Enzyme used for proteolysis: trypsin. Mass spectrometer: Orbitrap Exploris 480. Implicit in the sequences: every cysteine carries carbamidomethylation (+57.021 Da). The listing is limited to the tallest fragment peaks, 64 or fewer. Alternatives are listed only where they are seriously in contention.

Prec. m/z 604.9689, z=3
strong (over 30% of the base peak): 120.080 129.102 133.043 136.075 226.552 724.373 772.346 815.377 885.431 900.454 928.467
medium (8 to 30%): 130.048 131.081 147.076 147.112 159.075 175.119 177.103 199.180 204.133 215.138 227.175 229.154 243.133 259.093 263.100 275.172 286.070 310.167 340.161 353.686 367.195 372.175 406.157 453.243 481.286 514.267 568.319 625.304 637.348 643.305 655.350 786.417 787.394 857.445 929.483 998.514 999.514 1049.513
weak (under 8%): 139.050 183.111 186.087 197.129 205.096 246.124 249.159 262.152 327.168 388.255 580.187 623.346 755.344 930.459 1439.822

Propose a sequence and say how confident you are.
RPLNSSCIIEEFYGK
Confidence: 99%
Alternative assignments: -

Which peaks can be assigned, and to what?
m/z 147.112: y1
m/z 204.133: y2
m/z 367.195: y3
m/z 514.267: y4
m/z 643.305: y5
m/z 772.346: y6
m/z 885.431: y7
m/z 998.514: y8
m/z 481.286: b4
m/z 568.319: b5
m/z 655.350: b6
m/z 815.377: b7
m/z 928.467: b8
m/z 129.102: y1-H2O
m/z 175.119: b3-H2O^2
m/z 199.180: internal II-CO
m/z 215.138: internal IE-CO
m/z 227.175: internal II
m/z 243.133: internal IE
m/z 259.093: internal EE
m/z 372.175: internal IEE
m/z 406.157: internal EEF
m/z 120.080: F immonium
m/z 133.043: C(cam) immonium
m/z 136.075: Y immonium
m/z 999.514: y8 iso1